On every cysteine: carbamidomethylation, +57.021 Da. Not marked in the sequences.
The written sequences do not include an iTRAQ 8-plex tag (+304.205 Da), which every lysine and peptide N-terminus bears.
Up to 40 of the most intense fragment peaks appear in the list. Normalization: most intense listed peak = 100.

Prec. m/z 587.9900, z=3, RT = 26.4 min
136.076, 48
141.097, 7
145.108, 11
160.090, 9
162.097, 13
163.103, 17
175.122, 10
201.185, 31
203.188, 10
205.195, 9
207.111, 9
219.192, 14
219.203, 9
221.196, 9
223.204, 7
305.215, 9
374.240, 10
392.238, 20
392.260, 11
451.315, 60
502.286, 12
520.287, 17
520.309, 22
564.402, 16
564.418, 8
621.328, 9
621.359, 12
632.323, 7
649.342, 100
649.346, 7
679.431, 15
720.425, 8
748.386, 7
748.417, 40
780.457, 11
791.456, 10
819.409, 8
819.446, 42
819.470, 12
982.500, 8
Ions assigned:
- y1, 451.315
- y2, 564.402
- y3, 679.431
- b1, 392.238
- b2, 520.309
- b3, 649.346
- b4, 748.417
- b5, 819.446
- b6, 982.500
- b2-H2O, 502.286
- b3-NH3, 632.323
- a3, 621.359
- a5, 791.456
- Y immonium, 136.076
- cleaved tag, 305.215
Top hit: SQEVAYTDIK
Estimated probability: 0.90
Theoretical neutral mass: 1760.9770 Da | Error: -16.3 ppm | Backbone bonds with an ion: 9 of 9 | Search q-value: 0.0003 | Source protein: [tau protein] kinase (GSK3A, A0ABI7ZR49) | Taxon: Felis catus | Stretches of unproven order: none

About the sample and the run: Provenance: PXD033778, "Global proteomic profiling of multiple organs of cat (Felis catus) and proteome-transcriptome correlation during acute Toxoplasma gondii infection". Origin (species): Felis catus. Conditions of this sample: time: 7 days post-infection. The protease here was trypsin. Instrument | TripleTOF 5600.